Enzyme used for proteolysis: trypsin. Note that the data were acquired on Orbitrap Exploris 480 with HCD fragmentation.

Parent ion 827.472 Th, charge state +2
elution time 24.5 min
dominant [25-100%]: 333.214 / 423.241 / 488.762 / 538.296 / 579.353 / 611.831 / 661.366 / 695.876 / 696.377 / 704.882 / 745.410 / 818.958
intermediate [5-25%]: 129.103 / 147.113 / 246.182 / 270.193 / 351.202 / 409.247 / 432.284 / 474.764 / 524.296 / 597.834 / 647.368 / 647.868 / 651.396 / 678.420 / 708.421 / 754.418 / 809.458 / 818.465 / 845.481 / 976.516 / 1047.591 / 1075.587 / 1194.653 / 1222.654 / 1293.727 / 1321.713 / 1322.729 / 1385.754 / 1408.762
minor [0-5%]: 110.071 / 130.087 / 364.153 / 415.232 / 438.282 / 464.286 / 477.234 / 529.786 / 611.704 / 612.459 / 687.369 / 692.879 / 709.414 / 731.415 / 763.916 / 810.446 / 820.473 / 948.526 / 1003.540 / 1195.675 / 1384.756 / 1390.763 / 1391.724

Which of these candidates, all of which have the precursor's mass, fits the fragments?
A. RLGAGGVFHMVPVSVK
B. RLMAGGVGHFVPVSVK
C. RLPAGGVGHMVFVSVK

RLPAGGVGHMVFVSVK, labeled C.

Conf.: firm, 99%
Explained peaks: 538.296 -> b11^2; 611.831 -> b12^2; 696.377 -> b14-H2O^2 M+1; 695.876 -> b14-H2O^2; 488.762 -> b10^2; 661.366 -> b13^2; 333.214 -> y3; 423.241 -> b9^2; 704.882 -> b14^2; 745.410 -> b15-H2O^2; 818.958 -> parent-NH3^2; 579.353 -> y5; 1075.587 -> b11; 432.284 -> y4; 1321.713 -> b13; 147.113 -> y1; 818.465 -> parent-H2O^2; 1222.654 -> b12; 845.481 -> b9; 976.516 -> b10; 1293.727 -> a13; 1047.591 -> a11; 129.103 -> y1-H2O; 708.421 -> b8; 246.182 -> y2; 651.396 -> b7; 270.193 -> b2; 1194.653 -> a12; 1408.762 -> b14; 754.418 -> b15^2; 678.420 -> y6; 809.458 -> y7; 1385.754 -> y14 M+1; 130.087 -> y1-NH3; 692.879 -> y14^2; 110.071 -> immonium H; 1391.724 -> b14-NH3; 948.526 -> a10; 1384.756 -> y14; 1003.540 -> y9; 438.282 -> b4; 529.786 -> b11-NH3^2